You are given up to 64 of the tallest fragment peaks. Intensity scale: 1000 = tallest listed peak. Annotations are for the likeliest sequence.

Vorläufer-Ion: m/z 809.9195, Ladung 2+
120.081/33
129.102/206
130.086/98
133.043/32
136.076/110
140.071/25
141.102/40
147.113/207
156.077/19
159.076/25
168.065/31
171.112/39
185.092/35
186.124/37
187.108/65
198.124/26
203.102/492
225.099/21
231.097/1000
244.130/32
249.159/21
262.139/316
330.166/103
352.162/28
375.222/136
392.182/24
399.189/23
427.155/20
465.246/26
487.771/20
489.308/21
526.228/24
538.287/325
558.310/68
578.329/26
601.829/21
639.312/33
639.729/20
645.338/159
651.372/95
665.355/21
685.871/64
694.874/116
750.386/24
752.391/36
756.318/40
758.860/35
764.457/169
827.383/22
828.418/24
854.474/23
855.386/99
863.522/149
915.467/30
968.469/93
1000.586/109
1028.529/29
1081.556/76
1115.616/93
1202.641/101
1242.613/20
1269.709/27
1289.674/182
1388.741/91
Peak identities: y1 +K (147.113); y2 +D (262.139); y3 +L (375.222); y4 +Y (538.287); y5 +I (651.372); y6 +L (764.457); y7 +V (863.522); y8 +H (1000.586); y9 +N(+0.98) (1115.616); y9++ (558.310); y10 +S (1202.641); y10++ (601.829); y11 +S (1289.674); y11++ (645.338); y12 +V (1388.741); y12++ (694.874); b2 +TE (231.097); b3 +V (330.166); b7 (756.318); b8 +V (855.386); b9 +L (968.469); b10 +I (1081.556); y1-H2O (129.102); y1-NH3 (130.086); y2-H2O (244.130); y12-H2O++ (685.871); y13-H2O++ (750.386); b4-H2O (399.189); a2 (203.102); internal VS (187.108); internal N(+0.98)HV (352.162); internal YLD (392.182); internal SSN(+0.98)H (427.155); internal N(+0.98)HVL (465.246); internal VLIY (489.308); imm Y (136.076)
Sequence: TEVSSN(+0.98)HVLIYLDK [almost certain]
Mods: deamidation on N6
Formula: C72H115N17O25
Mass error: -0.3 ppm
Matched intensity: 87%
Cleavages seen: 12 of 13
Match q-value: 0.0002
Source protein: Alpha-2-macroglobulin (A2M, P01023)
Location: 1408-1421

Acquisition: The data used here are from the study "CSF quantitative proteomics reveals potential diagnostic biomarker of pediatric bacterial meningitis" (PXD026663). The biological source of the sample is Homo sapiens. The sample: material: cerebrospinal fluid. Enzymatic digestion was performed using trypsin. Spectra from Q Exactive. The peak lists were processed by MaxQuant, which moves fragments of known charge to their 1+ m/z.